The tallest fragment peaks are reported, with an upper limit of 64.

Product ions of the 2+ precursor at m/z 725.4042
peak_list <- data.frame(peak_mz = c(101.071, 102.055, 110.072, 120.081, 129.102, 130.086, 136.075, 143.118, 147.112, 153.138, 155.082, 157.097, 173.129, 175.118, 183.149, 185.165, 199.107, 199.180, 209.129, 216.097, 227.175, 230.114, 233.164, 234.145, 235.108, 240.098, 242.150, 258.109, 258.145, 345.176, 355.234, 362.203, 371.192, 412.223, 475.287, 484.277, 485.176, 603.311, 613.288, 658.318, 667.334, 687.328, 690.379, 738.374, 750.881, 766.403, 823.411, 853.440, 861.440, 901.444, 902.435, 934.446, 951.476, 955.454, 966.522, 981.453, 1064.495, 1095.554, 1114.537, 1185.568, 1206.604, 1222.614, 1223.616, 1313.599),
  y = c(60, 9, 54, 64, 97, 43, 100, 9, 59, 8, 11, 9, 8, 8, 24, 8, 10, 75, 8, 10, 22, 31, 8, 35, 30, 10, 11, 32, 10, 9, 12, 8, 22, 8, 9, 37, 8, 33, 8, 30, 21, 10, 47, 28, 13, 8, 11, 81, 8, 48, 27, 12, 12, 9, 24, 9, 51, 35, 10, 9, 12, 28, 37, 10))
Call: IIQEIYSQIQSK [0.99]
Modified residues: none | Calculated monoisotopic mass: 1448.7875 Da | Source protein: Transketolase (TKT, P29401) | Protein's organism: Homo sapiens
Fragment ions: imm. Q at 101.071; imm. E at 102.055; y1-H2O at 129.102; y1-NH3 at 130.086; imm. Y at 136.075; y1 at 147.112; a2 at 199.180; internal SQ at 216.097; b2 at 227.175; internal QE-CO at 230.114; y2 at 234.145; internal QE-H2O at 240.098; internal IQ at 242.150; internal QE at 258.109; y3-NH3 at 345.176; b3 at 355.234; y3 at 362.203; internal IQE at 371.192; y4 at 475.287; b4 at 484.277; y10-H2O^2 at 603.311; y6 at 690.379; y7 at 853.440; y8 at 966.522; y10-NH3 at 1206.604; y10 at 1223.616

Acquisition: The sample is from Homo sapiens. Sample details: method: Q Exactive, LC-MS/MS. Peptides were fragmented with HCD.